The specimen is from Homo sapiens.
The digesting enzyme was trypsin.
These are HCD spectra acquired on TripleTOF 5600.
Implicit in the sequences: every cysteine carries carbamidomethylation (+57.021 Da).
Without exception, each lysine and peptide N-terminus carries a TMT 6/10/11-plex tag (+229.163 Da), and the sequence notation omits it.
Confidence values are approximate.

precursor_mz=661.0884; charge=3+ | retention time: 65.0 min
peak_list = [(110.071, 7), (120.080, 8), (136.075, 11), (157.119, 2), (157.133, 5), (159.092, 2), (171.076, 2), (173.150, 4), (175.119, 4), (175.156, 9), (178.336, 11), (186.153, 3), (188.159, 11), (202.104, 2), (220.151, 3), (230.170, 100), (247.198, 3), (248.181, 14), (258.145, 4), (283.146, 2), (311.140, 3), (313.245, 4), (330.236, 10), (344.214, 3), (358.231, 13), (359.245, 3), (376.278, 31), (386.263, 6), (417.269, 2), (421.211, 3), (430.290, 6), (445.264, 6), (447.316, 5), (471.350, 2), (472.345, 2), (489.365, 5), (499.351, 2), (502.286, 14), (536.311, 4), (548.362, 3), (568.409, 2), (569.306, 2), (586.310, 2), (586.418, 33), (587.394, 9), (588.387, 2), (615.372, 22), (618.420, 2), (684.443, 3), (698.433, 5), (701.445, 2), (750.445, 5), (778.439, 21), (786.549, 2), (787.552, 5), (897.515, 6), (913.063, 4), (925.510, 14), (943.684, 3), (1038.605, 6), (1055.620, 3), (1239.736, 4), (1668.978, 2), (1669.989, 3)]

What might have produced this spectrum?
1) QSGLYFIKPLK (prob. 99%)

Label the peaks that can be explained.
120.080	imm(F)
136.075	imm(Y)
230.170	intact tag
258.145	int SGL
283.146	int YF-CO
311.140	int YF
330.236	a1
358.231	b1
376.278	y1
417.269	a2
421.211	int SGLY
445.264	b2
472.345	y4++
489.365	y2
502.286	b3
568.409	y3-H2O
586.418	y3
615.372	b4
618.420	int FIK
698.433	b8++
750.445	a5
778.439	b5
897.515	a6
925.510	b6
943.684	y4
1038.605	b7